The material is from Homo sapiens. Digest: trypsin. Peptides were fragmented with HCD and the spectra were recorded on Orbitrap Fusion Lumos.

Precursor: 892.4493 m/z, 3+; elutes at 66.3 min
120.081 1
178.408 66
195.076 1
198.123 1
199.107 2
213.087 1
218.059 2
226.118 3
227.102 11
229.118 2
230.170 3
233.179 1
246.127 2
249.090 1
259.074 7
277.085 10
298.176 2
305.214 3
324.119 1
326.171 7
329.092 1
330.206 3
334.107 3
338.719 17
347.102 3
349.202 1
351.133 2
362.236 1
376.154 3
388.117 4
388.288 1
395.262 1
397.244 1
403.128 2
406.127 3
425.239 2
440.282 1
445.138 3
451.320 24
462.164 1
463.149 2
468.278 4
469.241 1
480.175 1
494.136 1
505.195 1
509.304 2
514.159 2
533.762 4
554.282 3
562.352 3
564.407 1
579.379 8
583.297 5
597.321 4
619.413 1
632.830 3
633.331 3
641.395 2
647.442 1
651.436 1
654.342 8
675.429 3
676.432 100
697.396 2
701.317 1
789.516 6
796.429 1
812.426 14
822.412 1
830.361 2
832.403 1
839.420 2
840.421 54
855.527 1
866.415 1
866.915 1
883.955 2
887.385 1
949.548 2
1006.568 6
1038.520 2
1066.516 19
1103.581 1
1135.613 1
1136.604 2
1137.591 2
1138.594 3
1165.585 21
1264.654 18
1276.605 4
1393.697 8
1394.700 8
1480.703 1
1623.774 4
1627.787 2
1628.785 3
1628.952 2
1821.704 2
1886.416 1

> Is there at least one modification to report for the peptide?
Yep: a TMTpro tag on the N-terminus, oxidation on M10, carbamidomethylation on C13 and a TMTpro tag on K17.

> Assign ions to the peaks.
y1 451.320; y2 579.379; y3 676.432; y3 2+ 338.719; y4 789.516; y4 2+ 395.262; y5 949.548; y6 1006.568; y7 1135.613; b1 468.278; b2 597.321; b3 654.342; b4 840.421; b6 1066.516; b7 1165.585; b8 1264.654; b9 1393.697; y2-NH3 562.352; y3-NH3 2+ 330.206; b4-H2O 822.412; a1 440.282; a4 812.426; a6 1038.520; a7 1137.591; internal-PQ-CO 198.123; internal-PE-CO 199.107; internal-GC[+57.0215] 218.059; internal-PQ 226.118; internal-PE 227.102; internal-EV 229.118; internal-EM[+15.9949]-CO 249.090; internal-EM[+15.9949]-H2O 259.074; internal-EM[+15.9949] 277.085; internal-PEV 326.171; internal-EGC[+57.0215]-H2O 329.092; internal-M[+15.9949]EG 334.107; internal-EGC[+57.0215] 347.102; internal-VEM[+15.9949] 376.154; internal-EM[+15.9949]E-H2O 388.117; internal-EM[+15.9949]E 406.127; internal-PEVV 425.239; internal-EM[+15.9949]EG 463.149; internal-M[+15.9949]EGC[+57.0215] 494.136; internal-VEM[+15.9949]E 505.195; internal-PEVVE 554.282; internal-PEVVEM[+15.9949] 701.317; intact tag 305.214; a7 iso1 1138.594; b9 iso1 1394.700

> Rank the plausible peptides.
[+304.2071]-YEGWPEVVEM[+15.9949]EGC[+57.0215]IPQK[+304.2071] [confident, 99%]

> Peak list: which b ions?
b1, b2, b3, b4, b6, b7, b8 and b9.

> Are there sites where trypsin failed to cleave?
Zero missed sites.